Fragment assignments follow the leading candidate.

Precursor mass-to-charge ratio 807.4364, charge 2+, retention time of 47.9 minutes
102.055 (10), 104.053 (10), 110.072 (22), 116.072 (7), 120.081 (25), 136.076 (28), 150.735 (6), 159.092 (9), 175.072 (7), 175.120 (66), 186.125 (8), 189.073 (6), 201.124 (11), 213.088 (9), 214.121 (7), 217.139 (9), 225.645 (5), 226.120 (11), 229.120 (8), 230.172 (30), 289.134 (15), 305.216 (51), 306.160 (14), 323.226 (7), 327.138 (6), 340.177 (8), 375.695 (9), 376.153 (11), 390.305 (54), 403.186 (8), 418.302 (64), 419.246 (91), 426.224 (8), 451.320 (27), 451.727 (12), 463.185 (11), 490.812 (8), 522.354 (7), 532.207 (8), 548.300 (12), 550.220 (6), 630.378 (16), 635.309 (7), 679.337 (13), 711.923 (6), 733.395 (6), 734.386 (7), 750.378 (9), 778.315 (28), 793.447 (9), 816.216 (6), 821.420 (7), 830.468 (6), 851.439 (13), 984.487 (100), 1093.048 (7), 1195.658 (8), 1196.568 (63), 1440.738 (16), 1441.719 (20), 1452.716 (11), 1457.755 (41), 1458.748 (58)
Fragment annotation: 175.120 -> y1 +R, 306.160 -> y2 +M, 419.246 -> y3 +I, 734.386 -> y6 +SID, 821.420 -> y7 +S, 984.487 -> y8 +Y, 1196.568 -> y10 +PD, 418.302 -> b1 +[+304.2071]-L, 630.378 -> b3 +PD, 793.447 -> b4 +Y, 289.134 -> y2-NH3, 390.305 -> a1, 175.072 -> internal SS, 201.124 -> internal SI, 213.088 -> internal PD, 229.120 -> internal ID, 376.153 -> internal PDY, 403.186 -> internal SSID, 463.185 -> internal PDYS, 550.220 -> internal PDYSS, 104.053 -> imm(M), 136.076 -> imm(Y), 305.216 -> intact tag
Possible sequences:
#1 [+304.2071]-LPDYSSIDIMR [0.99]
Mass error: +7.9 ppm
Bonds covered: 7 of 10
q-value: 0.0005
From protein: E3 ubiquitin-protein ligase TRIP12 (Trip12, G5E870)
Location: 1998-2008
Protein's organism: Mus musculus
Measured neutral mass: 1612.858 Da
Residues the ladder does not order: P2-D3, S6-D8

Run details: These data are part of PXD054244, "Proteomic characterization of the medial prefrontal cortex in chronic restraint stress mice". Taxon: Mus musculus. Recorded for this sample: material: medial prefrontal cortex. Proteolysis was carried out with trypsin. The experiment used Orbitrap Fusion Lumos as its mass spectrometer.